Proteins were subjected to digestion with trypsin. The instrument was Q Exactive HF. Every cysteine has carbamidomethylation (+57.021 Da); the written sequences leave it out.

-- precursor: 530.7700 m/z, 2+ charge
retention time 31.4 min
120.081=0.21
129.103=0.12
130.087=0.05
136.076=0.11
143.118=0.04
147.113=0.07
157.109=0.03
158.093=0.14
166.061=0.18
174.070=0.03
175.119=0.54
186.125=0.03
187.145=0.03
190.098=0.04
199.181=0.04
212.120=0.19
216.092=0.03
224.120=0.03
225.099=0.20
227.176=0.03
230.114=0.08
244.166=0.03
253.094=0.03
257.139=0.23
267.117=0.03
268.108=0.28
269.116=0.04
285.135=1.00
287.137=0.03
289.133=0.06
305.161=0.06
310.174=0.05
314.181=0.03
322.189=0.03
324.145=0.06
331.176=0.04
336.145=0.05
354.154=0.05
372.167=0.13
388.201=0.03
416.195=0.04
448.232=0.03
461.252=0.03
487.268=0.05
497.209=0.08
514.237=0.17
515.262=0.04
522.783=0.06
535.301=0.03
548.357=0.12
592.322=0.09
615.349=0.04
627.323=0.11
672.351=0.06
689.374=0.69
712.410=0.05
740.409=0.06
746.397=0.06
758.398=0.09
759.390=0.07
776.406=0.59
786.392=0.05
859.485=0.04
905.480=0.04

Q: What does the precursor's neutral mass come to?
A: Multiplying (m/z − 1.00728) by 2 gives a neutral mass of 1059.525 Da.

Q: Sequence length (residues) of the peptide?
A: 10 amino acid residues.

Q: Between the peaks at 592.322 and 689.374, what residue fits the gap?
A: A gap of 97.052 fits proline (P), residue mass 97.053.

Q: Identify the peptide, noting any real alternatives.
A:
- FHSPGGFGVR (confidence 0.99)

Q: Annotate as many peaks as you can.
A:
120.081,immonium F
157.109,y1-H2O
158.093,y1-NH3
175.119,y1
225.099,int. HS
257.139,a2
285.135,b2
314.181,y3-NH3
354.154,b3-H2O
372.167,b3
416.195,int. PGGFG
448.232,y9-H2O^2
461.252,y4-NH3
515.262,int. PGGFGV
535.301,y5
592.322,y6
672.351,y7-NH3
689.374,y7
758.398,y8-H2O
776.406,y8
Likely co-fragmented peptide: RNQDLIFR/2 at m/z 531.30, with y2 322.189, b4 514.237, y4 548.357, b5 627.323, b6 740.409, y7 905.480